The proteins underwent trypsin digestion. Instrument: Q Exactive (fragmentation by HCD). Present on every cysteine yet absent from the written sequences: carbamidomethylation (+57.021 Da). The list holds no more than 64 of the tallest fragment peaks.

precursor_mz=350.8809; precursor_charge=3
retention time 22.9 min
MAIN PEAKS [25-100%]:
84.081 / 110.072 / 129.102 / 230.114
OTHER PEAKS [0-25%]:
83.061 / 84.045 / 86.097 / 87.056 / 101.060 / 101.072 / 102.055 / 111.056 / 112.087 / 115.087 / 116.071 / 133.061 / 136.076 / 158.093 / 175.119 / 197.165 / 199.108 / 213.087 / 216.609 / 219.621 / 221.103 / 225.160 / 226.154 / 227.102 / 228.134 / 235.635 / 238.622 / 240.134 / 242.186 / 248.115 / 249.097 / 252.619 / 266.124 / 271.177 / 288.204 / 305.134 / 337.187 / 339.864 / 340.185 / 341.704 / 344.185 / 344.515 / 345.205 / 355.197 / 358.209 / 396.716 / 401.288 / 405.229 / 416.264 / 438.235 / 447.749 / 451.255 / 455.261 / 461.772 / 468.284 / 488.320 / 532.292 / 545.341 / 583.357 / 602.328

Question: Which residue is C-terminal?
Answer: Residue: asparagine (N).

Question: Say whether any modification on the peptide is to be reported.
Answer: No, there is none to report.

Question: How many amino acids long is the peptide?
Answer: It contains 9 residues.

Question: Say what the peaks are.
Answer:
| m/z | ion |
|---|---|
| 133.061 | y1 |
| 230.114 | y2 |
| 358.209 | y3 |
| 455.261 | y4 |
| 228.134 | y4^2 |
| 583.357 | y5 |
| 405.229 | y7^2 |
| 461.772 | y8^2 |
| 242.186 | b2 |
| 468.284 | b4 |
| 213.087 | y2-NH3 |
| 438.235 | y4-NH3 |
| 219.621 | y4-NH3^2 |
| 396.716 | y7-NH3^2 |
| 225.160 | b2-NH3 |
| 451.255 | b4-NH3 |
| 345.205 | p-NH3^3 |
| 337.187 | internal-PEK-H2O |
| 340.185 | internal-LPE |
| 355.197 | internal-PEK |
| 84.045 | immonium E-H2O |
| 84.081 | immonium K-NH3 |
| 86.097 | immonium L/I |
| 87.056 | immonium N |
| 102.055 | immonium E |

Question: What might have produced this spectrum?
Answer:
  KLPEKPKPN (very strong, 99%)